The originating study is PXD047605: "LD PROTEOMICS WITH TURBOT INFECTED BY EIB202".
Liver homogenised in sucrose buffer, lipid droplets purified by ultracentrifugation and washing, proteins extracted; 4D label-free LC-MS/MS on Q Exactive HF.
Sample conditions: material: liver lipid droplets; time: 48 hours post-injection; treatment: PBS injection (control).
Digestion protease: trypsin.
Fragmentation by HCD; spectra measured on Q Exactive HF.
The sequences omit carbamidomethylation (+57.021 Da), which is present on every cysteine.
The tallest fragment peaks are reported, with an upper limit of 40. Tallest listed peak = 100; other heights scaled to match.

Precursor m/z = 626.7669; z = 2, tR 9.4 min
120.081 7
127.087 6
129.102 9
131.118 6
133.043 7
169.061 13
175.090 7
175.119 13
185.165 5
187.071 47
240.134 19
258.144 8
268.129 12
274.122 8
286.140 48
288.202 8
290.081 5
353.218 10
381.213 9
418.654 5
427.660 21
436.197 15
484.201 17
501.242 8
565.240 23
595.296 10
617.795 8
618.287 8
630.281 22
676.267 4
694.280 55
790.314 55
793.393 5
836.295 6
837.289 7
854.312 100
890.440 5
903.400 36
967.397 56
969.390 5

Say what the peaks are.
| m/z | ion |
|---|---|
| 133.043 | immonium C(cam) |
| 169.061 | b2-H2O |
| 175.119 | y1 |
| 187.071 | b2 |
| 258.144 | a3 |
| 268.129 | b3-H2O |
| 274.122 | internal LC |
| 286.140 | b3 |
| 290.081 | internal CE |
| 381.213 | b4-H2O |
| 418.654 | y6-H2O++ |
| 427.660 | y6++ |
| 436.197 | y3 |
| 484.201 | y7++ |
| 501.242 | y4-CH4SO |
| 565.240 | y4 |
| 630.281 | y5-CH4SO |
| 676.267 | y5-H2O |
| 694.280 | y5 |
| 790.314 | y6-CH4SO |
| 836.295 | y6-H2O |
| 837.289 | y6-NH3 |
| 854.312 | y6 |
| 903.400 | y7-CH4SO |
| 967.397 | y7 |

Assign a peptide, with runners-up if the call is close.
EGVLCEENM[+15.9949]R (prob. 0.99)

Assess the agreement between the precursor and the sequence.
m/z calculated: 626.7685. Resulting error: -2.5 ppm.

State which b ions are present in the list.
b2 and b3.